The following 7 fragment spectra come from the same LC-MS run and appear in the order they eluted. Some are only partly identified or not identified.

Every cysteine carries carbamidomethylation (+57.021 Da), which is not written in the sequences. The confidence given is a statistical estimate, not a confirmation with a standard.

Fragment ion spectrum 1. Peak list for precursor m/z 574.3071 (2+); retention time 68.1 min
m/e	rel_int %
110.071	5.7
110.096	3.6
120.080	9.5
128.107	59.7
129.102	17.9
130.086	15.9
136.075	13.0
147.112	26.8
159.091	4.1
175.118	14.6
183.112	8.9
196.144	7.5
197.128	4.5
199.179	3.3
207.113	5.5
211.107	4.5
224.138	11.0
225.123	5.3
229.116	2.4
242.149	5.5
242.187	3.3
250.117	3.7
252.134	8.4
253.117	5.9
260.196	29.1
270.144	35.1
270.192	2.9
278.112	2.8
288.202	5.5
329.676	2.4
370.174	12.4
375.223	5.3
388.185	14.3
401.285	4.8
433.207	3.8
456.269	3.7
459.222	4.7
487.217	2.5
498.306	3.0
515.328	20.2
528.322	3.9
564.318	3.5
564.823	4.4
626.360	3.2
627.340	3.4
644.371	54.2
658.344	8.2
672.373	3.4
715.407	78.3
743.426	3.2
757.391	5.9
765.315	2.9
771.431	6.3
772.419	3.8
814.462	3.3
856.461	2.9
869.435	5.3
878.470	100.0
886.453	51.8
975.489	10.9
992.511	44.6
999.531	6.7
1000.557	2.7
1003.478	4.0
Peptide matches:
- [Acetyl]-LNYAENLLR (confidence 0.99)
Peak assignments:
* 128.107 = a1
* 136.075 = imm(Y)
* 175.118 = y1
* 242.149 = a2
* 250.117 = NY-CO internal
* 252.134 = b2-H2O
* 253.117 = b2-NH3
* 270.144 = b2
* 270.192 = y2-H2O
* 278.112 = NY internal
* 288.202 = y2
* 401.285 = y3
* 433.207 = b3
* 487.217 = b4-NH3
* 498.306 = y4-NH3
* 515.328 = y4
* 626.360 = y5-H2O
* 627.340 = y5-NH3
* 644.371 = y5
* 715.407 = y6
* 878.470 = y7
* 975.489 = y8-NH3
* 992.511 = y8

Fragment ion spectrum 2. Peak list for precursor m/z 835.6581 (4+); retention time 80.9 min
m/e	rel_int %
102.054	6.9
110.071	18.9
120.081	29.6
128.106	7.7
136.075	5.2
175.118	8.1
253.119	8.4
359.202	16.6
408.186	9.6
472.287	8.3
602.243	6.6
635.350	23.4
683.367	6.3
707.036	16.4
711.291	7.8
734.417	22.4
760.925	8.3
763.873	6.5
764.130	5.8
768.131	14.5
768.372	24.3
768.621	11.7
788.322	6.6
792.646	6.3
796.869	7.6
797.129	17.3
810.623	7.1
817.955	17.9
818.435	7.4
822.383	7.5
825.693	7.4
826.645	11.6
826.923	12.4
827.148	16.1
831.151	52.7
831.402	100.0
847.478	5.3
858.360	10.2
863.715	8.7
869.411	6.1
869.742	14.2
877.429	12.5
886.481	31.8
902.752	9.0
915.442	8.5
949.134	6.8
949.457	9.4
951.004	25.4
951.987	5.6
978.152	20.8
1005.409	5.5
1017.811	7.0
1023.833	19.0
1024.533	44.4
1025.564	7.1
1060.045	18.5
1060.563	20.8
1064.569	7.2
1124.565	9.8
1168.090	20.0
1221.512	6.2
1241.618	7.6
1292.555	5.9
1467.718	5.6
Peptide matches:
- [Acetyl]-LDHSTDFFSEAFEHNGRPYSLLVYIPSR (confidence 0.99)
Peak assignments:
* 102.054 = imm(E)
* 110.071 = imm(H)
* 120.081 = imm(F)
* 128.106 = a1
* 136.075 = imm(Y)
* 175.118 = y1
* 253.119 = b2-H2O
* 359.202 = y3
* 408.186 = b3
* 472.287 = y4
* 602.243 = b10-H2O^2
* 635.350 = y5
* 683.367 = y17^3
* 707.036 = y18^3
* 711.291 = b6
* 734.417 = y6
* 760.925 = y13^2
* 817.955 = y14^2
* 831.151 = prec-H2O^4
* 831.402 = prec-NH3^4
* 858.360 = b7
* 869.411 = b22^3
* 869.742 = b22^3+i
* 886.481 = y15^2
* 915.442 = y23^3
* 949.134 = y24^3
* 951.004 = y16^2
* 978.152 = y25^3
* 1023.833 = y26^3
* 1024.533 = y17^2
* 1060.045 = y18^2
* 1124.565 = y19^2
* 1168.090 = y20^2
* 1221.512 = b10
* 1241.618 = y21^2
* 1292.555 = b11

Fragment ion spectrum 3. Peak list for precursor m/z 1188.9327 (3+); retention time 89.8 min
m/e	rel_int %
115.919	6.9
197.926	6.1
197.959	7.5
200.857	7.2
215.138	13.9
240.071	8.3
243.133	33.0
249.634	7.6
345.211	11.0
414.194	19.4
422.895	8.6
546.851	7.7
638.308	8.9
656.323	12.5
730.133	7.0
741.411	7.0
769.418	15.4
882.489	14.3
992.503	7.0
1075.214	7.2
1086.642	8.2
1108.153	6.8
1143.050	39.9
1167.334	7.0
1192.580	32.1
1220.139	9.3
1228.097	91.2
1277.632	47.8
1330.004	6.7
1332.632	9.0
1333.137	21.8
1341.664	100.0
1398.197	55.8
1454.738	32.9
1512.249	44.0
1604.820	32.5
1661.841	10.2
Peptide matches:
- LEIGQDLIQVAVAQYADTVRPEFYFNTHPTK selected as M+1 (confidence 0.90)
Peak assignments:
* 215.138 = a2
* 243.133 = b2
* 345.211 = y3
* 414.194 = IGQD internal
* 638.308 = b6-H2O
* 656.323 = b6
* 741.411 = a7
* 769.418 = b7
* 882.489 = b8
* 1143.050 = y19^2
* 1192.580 = y20^2
* 1228.097 = y21^2
* 1277.632 = y22^2
* 1333.137 = y23-NH3^2
* 1341.664 = y23^2
* 1398.197 = y24^2
* 1454.738 = y25^2
* 1512.249 = y26^2
* 1604.820 = y28^2

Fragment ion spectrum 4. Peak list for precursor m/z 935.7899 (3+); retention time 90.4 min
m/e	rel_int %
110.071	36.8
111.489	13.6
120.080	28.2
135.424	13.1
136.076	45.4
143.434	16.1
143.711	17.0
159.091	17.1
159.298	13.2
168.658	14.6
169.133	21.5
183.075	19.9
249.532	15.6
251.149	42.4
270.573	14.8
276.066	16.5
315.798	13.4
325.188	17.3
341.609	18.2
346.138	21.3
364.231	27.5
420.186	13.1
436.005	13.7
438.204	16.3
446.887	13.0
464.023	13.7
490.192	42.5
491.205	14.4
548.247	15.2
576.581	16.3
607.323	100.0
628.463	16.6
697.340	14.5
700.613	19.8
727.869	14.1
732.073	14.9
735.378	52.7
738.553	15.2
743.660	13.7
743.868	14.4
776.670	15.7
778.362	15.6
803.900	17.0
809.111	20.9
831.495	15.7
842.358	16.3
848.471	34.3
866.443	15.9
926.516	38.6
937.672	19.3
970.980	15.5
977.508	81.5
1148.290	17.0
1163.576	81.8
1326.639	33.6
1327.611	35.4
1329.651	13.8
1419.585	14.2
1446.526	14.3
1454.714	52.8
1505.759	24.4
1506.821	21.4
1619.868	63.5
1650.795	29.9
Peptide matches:
- [Acetyl]-ASYSGVSLFSNPVQYWEIQPSTFR (confidence 0.90)
Peak assignments:
* 120.080 = imm(F)
* 136.076 = imm(Y)
* 159.091 = imm(W)
* 183.075 = b2-H2O
* 325.188 = PVQ internal
* 346.138 = b3-H2O
* 490.192 = b5-H2O
* 607.323 = y5
* 727.869 = y11^2
* 735.378 = y6
* 848.471 = y7
* 977.508 = y8
* 1163.576 = y9
* 1326.639 = y10
* 1454.714 = y11
* 1650.795 = y13

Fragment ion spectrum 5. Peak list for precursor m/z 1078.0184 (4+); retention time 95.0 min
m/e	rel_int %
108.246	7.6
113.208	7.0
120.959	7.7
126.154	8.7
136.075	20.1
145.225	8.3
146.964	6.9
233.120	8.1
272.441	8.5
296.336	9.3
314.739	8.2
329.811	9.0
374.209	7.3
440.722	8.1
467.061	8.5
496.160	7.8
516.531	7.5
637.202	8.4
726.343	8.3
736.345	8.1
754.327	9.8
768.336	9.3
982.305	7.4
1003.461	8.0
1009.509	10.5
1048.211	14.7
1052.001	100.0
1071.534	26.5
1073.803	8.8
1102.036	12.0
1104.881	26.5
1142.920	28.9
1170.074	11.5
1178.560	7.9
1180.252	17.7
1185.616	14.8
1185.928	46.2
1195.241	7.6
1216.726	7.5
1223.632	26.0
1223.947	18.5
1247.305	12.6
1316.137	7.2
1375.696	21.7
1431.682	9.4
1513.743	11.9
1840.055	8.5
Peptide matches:
- FGYSDALELTADYLSPLIHVPPGCSTELNHLGYQFVQR selected as M+1 (confidence 0.50)
- anything else (confidence 0.50)
Peak assignments:
* 136.075 = imm(Y)
* 440.722 = y7-NH3^2
* 726.343 = a7
* 754.327 = b7
* 1003.461 = y17^2
* 1052.001 = y18^2
* 1104.881 = y29^3
* 1170.074 = y20^2
* 1185.616 = y31^3

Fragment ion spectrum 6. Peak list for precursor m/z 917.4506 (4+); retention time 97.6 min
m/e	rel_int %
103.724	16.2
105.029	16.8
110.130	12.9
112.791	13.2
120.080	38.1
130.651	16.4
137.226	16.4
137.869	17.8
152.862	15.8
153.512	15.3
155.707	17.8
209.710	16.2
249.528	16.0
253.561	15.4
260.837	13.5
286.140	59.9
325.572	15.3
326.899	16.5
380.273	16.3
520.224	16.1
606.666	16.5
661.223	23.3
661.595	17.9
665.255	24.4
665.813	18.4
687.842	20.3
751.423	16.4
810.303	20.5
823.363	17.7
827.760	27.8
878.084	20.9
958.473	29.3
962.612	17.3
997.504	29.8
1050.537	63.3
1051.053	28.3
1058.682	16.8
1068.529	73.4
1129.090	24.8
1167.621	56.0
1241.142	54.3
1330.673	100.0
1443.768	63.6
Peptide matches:
- DGIFSESTFN[Deamidated]SPQGVAIMNNIIYVADTENHLIR (confidence 0.45)
- DGIFSESTFNSPQGVAIMNNIIYVADTENHLIR selected as M+1 (confidence 0.40)
- anything else (confidence 0.15)
Either deamidation, or the instrument picked a heavier isotope.
Peak assignments, assuming the first:
* 120.080 = imm(F)
* 286.140 = b3
* 827.760 = y22^3
* 958.473 = y16^2
* 997.504 = y8
* 1050.537 = y18^2
* 1068.529 = y9
* 1167.621 = y10
* 1241.142 = y22^2
* 1330.673 = y11
* 1443.768 = y12

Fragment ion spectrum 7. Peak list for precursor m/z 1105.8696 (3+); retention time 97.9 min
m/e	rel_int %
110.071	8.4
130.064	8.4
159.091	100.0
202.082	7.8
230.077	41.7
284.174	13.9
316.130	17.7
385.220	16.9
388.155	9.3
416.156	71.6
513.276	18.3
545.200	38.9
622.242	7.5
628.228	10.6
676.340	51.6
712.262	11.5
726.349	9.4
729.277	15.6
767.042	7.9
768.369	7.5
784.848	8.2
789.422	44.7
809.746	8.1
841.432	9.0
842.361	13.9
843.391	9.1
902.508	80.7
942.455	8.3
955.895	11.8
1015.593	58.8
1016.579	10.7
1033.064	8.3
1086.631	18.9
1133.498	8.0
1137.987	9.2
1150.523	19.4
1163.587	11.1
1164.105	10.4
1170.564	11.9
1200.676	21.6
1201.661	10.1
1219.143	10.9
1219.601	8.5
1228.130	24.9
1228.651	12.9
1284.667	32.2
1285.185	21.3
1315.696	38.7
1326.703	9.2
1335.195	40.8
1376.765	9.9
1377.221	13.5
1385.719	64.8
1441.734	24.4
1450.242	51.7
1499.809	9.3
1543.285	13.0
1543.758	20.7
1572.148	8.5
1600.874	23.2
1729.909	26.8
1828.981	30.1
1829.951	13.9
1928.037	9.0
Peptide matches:
- NDWETTIENFHVVETLADNAIIIYQTHK selected as M+1 (confidence 0.90)
Peak assignments:
* 110.071 = imm(H)
* 159.091 = imm(W)
* 202.082 = a2
* 230.077 = b2
* 284.174 = y2
* 316.130 = WE internal
* 385.220 = y3
* 388.155 = a3
* 416.156 = b3
* 513.276 = y4
* 545.200 = b4
* 628.228 = b5-H2O
* 676.340 = y5
* 729.277 = b6-H2O
* 784.848 = b13-NH3^2
* 789.422 = y6
* 842.361 = b7-H2O
* 902.508 = y7
* 1015.593 = y8
* 1033.064 = y18^2
* 1086.631 = y9
* 1150.523 = b20^2
* 1200.676 = y10
* 1219.143 = y21-H2O^2
* 1228.130 = y21^2
* 1284.667 = y22^2
* 1315.696 = y11
* 1335.195 = y23^2
* 1377.221 = y24-NH3^2
* 1385.719 = y24^2
* 1441.734 = y25-NH3^2
* 1450.242 = y25^2
* 1499.809 = y13
* 1543.285 = y26^2
* 1600.874 = y14
* 1729.909 = y15
* 1828.981 = y16
* 1928.037 = y17

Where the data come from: Sample from Homo sapiens. Digestion of the proteins employed trypsin. How were the ions fragmented? By HCD.